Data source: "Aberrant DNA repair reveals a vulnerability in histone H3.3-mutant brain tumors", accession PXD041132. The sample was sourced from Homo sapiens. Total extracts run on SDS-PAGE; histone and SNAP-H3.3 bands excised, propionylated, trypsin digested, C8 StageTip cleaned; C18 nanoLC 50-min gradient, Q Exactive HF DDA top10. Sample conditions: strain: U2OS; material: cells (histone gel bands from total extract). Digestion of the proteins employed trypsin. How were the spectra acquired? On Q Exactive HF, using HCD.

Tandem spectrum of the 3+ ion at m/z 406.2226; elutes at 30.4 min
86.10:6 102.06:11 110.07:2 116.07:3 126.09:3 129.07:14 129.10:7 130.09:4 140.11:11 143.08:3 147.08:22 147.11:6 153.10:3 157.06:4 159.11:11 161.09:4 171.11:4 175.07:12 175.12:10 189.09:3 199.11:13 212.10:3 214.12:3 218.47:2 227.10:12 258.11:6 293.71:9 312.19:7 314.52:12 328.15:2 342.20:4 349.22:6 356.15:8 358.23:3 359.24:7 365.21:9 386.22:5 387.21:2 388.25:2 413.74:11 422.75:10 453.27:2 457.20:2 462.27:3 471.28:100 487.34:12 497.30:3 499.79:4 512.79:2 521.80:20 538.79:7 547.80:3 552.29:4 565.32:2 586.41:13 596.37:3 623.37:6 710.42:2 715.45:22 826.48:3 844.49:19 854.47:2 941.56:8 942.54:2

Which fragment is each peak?
y1 +R at 175.12; y2 +K[Propionyl] at 359.24; y3 +K at 487.34; y4 +V at 586.41; y4(2+) at 293.71; y5 +E at 715.45; y5(2+) at 358.23; y6 +E at 844.49; y6(2+) at 422.75; y7(2+) +P at 471.28; y7(3+) at 314.52; y8(2+) +T at 521.80; y9(2+) +S at 565.32; b2 +SS at 175.07; y5-H2O(2+) at 349.22; y6-H2O at 826.48; y6-H2O(2+) at 413.74; y7-H2O(2+) at 462.27; y8-H2O(2+) at 512.79; b2-H2O at 157.06; b3-H2O at 258.11; a2 at 147.08; internal-ST-CO at 161.09; internal-TP-CO at 171.11; internal-ST at 189.09; internal-TP at 199.11; internal-PE at 227.10; internal-TPE at 328.15; internal-PEE at 356.15; internal-TPEE at 457.20; Imm-E at 102.06

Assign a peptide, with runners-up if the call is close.
SSTPEEVKK[Propionyl]R, probability 0.85